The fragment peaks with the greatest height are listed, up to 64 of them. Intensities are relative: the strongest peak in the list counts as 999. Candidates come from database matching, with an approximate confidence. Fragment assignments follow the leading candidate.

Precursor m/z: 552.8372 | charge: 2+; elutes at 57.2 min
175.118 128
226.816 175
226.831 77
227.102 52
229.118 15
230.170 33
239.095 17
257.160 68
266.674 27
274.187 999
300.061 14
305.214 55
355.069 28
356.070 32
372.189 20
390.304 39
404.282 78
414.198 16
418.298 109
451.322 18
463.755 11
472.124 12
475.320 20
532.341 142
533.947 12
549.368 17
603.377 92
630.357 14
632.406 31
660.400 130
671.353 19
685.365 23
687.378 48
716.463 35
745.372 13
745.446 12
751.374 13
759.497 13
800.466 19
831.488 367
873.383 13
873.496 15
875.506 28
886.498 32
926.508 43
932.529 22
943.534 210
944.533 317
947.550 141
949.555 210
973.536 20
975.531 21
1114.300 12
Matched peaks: 175.118 [y1], 274.187 [y2], 630.357 [y6], 687.378 [y7], 418.298 [b1], 475.320 [b2], 532.341 [b3], 603.377 [b4], 716.463 [b5], 831.488 [b6], 257.160 [y2-NH3], 372.189 [y3-NH3], 390.304 [a1], 229.118 [int(LD)], 305.214 [intact tag]
Best hit: [TMTpro]-IGGALDVR
Posterior probability: 99%
PTMs: a TMTpro tag on the N-terminus | Formula: C42[13C]7H86N12[15N]2O14 | Monoisotopic mass: 1103.6623 Da | Error: -2.3 ppm | Bond coverage: 7 of 7 | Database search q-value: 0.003 | Protein match: Flagellar hook-associated protein 1 (flgK, Q6MQD3) | Protein's organism: Bdellovibrio bacteriovorus | Precursor neutral mass: 1103.660 Da

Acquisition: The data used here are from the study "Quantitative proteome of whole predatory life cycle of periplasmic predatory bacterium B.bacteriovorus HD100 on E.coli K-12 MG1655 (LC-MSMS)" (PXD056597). Material from Bdellovibrio bacteriovorus HD100 was analysed. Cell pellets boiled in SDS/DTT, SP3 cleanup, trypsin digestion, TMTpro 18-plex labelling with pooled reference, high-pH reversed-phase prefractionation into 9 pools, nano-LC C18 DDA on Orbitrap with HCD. Sample conditions: strain: HD100 and K-12 MG1655; material: cell pellet; genotype: wild type; medium: Ca/HEPES buffer. Proteolytic enzyme: trypsin. Data were collected on Orbitrap Fusion Lumos.